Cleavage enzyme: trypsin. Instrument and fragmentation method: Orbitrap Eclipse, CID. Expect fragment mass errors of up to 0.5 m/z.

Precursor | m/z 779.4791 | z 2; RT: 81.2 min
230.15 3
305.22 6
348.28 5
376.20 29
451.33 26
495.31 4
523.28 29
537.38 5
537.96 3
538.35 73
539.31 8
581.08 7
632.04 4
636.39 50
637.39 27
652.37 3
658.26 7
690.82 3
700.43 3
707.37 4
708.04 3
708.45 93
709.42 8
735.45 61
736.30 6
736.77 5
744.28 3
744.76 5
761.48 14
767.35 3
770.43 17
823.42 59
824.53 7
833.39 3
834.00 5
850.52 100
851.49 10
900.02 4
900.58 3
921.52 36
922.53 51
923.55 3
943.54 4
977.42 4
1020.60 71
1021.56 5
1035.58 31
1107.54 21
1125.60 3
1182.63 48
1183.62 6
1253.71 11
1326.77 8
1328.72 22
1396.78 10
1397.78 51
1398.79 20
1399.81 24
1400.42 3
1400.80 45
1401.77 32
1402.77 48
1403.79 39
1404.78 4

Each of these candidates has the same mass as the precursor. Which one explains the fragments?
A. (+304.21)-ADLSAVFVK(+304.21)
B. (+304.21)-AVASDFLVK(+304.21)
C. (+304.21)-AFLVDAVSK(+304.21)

Option C: (+304.21)-AFLVDAVSK(+304.21).

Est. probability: 99%
Fragment matches: 348.28 -> a1; 376.20 -> b1; 451.33 -> y1; 495.31 -> a2; 523.28 -> b2; 538.35 -> y2; 539.31 -> y2+i; 636.39 -> b3; 637.39 -> y3; 707.37 -> a4; 708.45 -> y4; 709.42 -> y4+i; 735.45 -> b4; 736.30 -> b4+i; 770.43 -> prec-H2O²⁺; 823.42 -> y5; 824.53 -> y5+i; 850.52 -> b5; 851.49 -> b5+i; 921.52 -> b6; 922.53 -> y6; 923.55 -> y6+i; 1020.60 -> b7; 1021.56 -> b7+i; 1035.58 -> y7; 1107.54 -> b8; 1182.63 -> y8; 1183.62 -> y8+i